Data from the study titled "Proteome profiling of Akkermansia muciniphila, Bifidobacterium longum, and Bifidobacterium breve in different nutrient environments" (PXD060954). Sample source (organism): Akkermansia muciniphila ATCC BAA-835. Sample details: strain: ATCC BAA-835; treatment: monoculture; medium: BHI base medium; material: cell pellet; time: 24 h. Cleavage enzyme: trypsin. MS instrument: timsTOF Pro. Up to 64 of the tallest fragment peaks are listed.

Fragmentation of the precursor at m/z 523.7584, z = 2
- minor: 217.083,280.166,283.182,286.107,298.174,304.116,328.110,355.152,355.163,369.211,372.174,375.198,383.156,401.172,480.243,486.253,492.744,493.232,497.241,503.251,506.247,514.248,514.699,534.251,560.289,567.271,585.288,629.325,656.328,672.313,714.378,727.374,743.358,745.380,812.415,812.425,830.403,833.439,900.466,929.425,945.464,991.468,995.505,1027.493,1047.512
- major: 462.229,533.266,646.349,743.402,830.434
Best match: TDSPLASEAR [near certain, 99%]
Elemental formula: C42H71N13O18
Precursor mass error: -1.7 ppm
Intensity explained: 84%
Cleavages seen: 7 of 9
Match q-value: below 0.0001
Protein: Ferredoxin (Amuc_1611, B2ULY7)
Residues: 95-104
Precursor neutral mass: 1045.502 Da
Order taken from the database: E8-R10
Ion assignments: [(375.198, "y3 +EAR"), (462.229, "y4 +S"), (533.266, "y5 +A"), (646.349, "y6 +L"), (743.402, "y7 +P"), (830.434, "y8 +S"), (945.464, "y9 +D"), (217.083, "b2 +TD"), (304.116, "b3 +S"), (401.172, "b4 +P"), (514.248, "b5 +L"), (585.288, "b6 +A"), (672.313, "b7 +S"), (629.325, "y6-NH3"), (812.425, "y8-H2O"), (286.107, "b3-H2O"), (383.156, "b4-H2O"), (567.271, "b6-H2O"), (486.253, "a5"), (280.166, "internal SPL-H2O"), (298.174, "internal SPL"), (369.211, "internal SPLA")]